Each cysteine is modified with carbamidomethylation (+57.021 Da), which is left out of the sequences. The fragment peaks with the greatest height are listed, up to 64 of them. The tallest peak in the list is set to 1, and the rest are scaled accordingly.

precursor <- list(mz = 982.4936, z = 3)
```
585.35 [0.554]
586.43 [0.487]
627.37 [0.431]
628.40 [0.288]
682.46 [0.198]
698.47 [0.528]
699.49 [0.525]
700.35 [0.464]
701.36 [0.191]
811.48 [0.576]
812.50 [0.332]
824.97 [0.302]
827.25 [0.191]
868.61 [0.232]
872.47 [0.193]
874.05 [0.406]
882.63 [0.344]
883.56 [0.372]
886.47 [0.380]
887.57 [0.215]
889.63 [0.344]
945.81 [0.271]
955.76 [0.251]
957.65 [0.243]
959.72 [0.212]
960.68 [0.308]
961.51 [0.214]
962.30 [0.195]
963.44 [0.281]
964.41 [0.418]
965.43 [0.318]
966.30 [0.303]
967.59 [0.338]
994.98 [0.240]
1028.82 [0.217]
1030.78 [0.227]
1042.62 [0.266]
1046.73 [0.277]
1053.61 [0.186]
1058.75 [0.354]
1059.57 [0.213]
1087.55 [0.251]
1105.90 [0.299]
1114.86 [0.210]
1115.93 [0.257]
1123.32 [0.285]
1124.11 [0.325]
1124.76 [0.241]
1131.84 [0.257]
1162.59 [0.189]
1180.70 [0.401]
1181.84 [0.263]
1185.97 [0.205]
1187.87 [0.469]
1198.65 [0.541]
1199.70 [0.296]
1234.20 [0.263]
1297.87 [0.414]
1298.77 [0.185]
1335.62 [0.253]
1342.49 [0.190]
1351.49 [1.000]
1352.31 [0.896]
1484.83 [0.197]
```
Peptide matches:
#1 SLEQIEWVNVVGEFEDSTALIN(+0.98)NLPK: 30%
#2 SLEQIEWVNVVGEFEDSTALINN(+0.98)LPK: 25%
#3 SLEQIEWVN(+0.98)VVGEFEDSTALINNLPK: 15%
#4 SLEQIEWVNVVGEFEDSTALINNLPK picked at isotope +1: 15%
Interpreted peaks (top candidate):
```
585.35 [0.554] ?
586.43 [0.487] ?
627.37 [0.431] ?
628.40 [0.288] ?
682.46 [0.198] y6-NH3+ or b6-H2O+
698.47 [0.528] ?
699.49 [0.525] y6+
700.35 [0.464] ?
701.36 [0.191] ?
811.48 [0.576] ?
812.50 [0.332] y7+
824.97 [0.302] y15++
827.25 [0.191] ?
868.61 [0.232] ?
872.47 [0.193] ?
874.05 [0.406] ?
882.63 [0.344] ?
883.56 [0.372] y8+
886.47 [0.380] b7+
887.57 [0.215] b7+ isotope
889.63 [0.344] ?
945.81 [0.271] ?
955.76 [0.251] ?
957.65 [0.243] ?
959.72 [0.212] ?
960.68 [0.308] ?
961.51 [0.214] ?
962.30 [0.195] ?
963.44 [0.281] ?
964.41 [0.418] ?
965.43 [0.318] ?
966.30 [0.303] ?
967.59 [0.338] ?
994.98 [0.240] ?
1028.82 [0.217] ?
1030.78 [0.227] y19++
1042.62 [0.266] ?
1046.73 [0.277] ?
1053.61 [0.186] y10-H2O+
1058.75 [0.354] b19-H2O++
1059.57 [0.213] ?
1087.55 [0.251] ?
1105.90 [0.299] ?
1114.86 [0.210] ?
1115.93 [0.257] ?
1123.32 [0.285] ?
1124.11 [0.325] ?
1124.76 [0.241] ?
1131.84 [0.257] ?
1162.59 [0.189] ?
1180.70 [0.401] b21++
1181.84 [0.263] ?
1185.97 [0.205] ?
1187.87 [0.469] ?
1198.65 [0.541] b10+
1199.70 [0.296] b10+ isotope
1234.20 [0.263] ?
1297.87 [0.414] ?
1298.77 [0.185] ?
1335.62 [0.253] ?
1342.49 [0.190] ?
1351.49 [1.000] ?
1352.31 [0.896] ?
1484.83 [0.197] ?
```

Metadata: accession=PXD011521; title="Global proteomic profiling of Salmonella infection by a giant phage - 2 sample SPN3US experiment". Protease used: trypsin. The mass spectrometer used for acquisition was LTQ Orbitrap Velos. Fragment tolerance: 0.5 m/z.